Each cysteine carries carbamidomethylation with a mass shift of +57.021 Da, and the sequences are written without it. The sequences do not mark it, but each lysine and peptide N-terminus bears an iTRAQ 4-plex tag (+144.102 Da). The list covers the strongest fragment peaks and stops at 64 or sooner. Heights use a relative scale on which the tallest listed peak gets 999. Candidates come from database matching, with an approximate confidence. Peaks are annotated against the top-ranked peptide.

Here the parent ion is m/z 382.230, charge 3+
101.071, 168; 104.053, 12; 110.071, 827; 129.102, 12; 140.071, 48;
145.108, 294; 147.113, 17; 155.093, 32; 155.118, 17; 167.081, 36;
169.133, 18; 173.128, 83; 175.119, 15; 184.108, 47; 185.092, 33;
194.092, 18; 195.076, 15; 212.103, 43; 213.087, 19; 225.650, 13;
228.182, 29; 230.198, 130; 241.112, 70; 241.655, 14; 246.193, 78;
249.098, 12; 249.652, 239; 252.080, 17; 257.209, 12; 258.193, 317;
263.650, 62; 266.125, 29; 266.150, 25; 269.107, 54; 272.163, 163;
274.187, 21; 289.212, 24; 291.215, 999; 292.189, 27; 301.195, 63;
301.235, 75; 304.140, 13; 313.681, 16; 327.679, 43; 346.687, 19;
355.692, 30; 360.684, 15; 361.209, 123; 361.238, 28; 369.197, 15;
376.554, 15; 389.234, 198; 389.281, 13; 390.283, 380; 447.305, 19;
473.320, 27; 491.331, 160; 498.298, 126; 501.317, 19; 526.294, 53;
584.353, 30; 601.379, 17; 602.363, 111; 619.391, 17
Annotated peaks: [(291.215, "y1"), (390.283, "y2"), (491.331, "y3"), (619.391, "y4"), (258.193, "b1"), (389.234, "b2"), (526.294, "b3"), (263.650, "b3²⁺"), (327.679, "b4²⁺"), (274.187, "y1-NH3"), (473.320, "y3-H2O"), (601.379, "y4-H2O"), (602.363, "y4-NH3"), (301.195, "y4-H2O²⁺"), (369.197, "b5-H2O²⁺"), (230.198, "a1"), (361.238, "a2"), (498.298, "a3"), (376.554, "prec-NH3³⁺"), (241.112, "int(MH-CO)"), (266.125, "int(HQ)"), (269.107, "int(MH)"), (101.071, "Imm-Q"), (104.053, "Imm-M"), (110.071, "Imm-H"), (145.108, "cleaved tag")]
Suggested sequence: IMHQTVK (99%)
PTMs: only the fixed ones
Elemental formula: C45[13C]6H89N13[15N]2O12S
Monoisotopic mass: 1143.6678 Da
Share of listed intensity explained: 74%
Bond coverage: 6 of 6
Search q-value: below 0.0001
Taxon: Mus musculus
Precursor neutral mass: 1143.668 Da
Order not shown by the fragments: none

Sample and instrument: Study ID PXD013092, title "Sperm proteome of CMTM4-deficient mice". The biological material was derived from Mus musculus. Experimental condition: material: sperm; itraq mix: Cmtm4 knockout and wild type. Protease for the digest: trypsin. Instrument used: Q Exactive.